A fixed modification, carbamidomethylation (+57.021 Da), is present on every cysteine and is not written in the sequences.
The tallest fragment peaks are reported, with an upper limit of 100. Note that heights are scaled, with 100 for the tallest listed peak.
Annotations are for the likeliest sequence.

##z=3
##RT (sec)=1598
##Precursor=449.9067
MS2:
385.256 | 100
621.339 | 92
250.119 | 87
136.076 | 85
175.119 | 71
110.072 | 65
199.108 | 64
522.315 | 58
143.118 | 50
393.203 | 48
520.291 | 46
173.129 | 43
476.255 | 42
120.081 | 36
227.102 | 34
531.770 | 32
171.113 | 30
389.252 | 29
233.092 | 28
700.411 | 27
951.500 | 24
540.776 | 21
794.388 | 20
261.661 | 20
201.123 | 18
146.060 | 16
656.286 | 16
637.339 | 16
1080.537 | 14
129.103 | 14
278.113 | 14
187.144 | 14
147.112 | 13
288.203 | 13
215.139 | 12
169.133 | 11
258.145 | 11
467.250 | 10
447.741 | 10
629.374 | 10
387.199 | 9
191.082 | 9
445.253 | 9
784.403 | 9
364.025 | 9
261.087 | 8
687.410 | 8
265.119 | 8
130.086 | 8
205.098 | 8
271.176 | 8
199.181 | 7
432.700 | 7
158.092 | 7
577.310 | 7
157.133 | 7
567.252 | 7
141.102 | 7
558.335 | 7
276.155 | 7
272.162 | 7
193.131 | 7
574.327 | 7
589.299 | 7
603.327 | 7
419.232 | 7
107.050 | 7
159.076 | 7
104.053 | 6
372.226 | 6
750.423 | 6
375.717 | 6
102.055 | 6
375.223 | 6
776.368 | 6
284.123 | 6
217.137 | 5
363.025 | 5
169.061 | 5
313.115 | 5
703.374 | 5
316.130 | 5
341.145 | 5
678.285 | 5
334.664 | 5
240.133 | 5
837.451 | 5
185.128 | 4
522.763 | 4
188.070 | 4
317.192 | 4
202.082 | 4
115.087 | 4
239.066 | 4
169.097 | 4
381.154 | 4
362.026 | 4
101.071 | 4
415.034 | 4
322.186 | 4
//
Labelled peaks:
imm E 102.055
imm H 110.072
a2 143.118
y1-17 158.092
b2 171.113
y1 175.119
y3(2+) 193.131
internal GGS 202.082
internal GSL-18 240.133
internal GSL 258.145
y4(2+) 261.661
y2-17 271.176
internal PEG 284.123
y2 288.203
internal PEGG 341.145
y6(2+) 375.717
y3 385.256
y11(3+) 393.203
y7(2+) 419.232
y8(2+) 447.741
y9-18(2+) 467.250
y9(2+) 476.255
y4 522.315
y10-18(2+) 531.770
y10(2+) 540.776
y11(2+) 589.299
y5 637.339
y6 750.423
y7 837.451
y9 951.500
y10 1080.537
Ranking: {"VAPEGGSLDHPLR": "high"}
Theoretical neutral mass: 1346.6943 Da
Mass error: +3.0 ppm
Backbone bonds with an ion: 11 of 12
From protein: Calx-beta domain-containing protein (CHLRE_11g479600v5, A0A2K3D8M1)
Protein positions: 318-330
Measured neutral mass: 1346.698 Da
Looks chimeric with: NYTMTIR, 2+, precursor 449.73. Ions: b2 278.113, y3 389.252, y4 520.291, y5 621.339, y6 784.403

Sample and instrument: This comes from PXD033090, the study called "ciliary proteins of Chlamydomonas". Source organism: Chlamydomonas reinhardtii. The sample: strain: 21gr (CC-1690, mt+); genotype: wild type; material: cilia. The peptides come from proteins digested with trypsin. MS/MS on Q Exactive HF, fragmentation by HCD.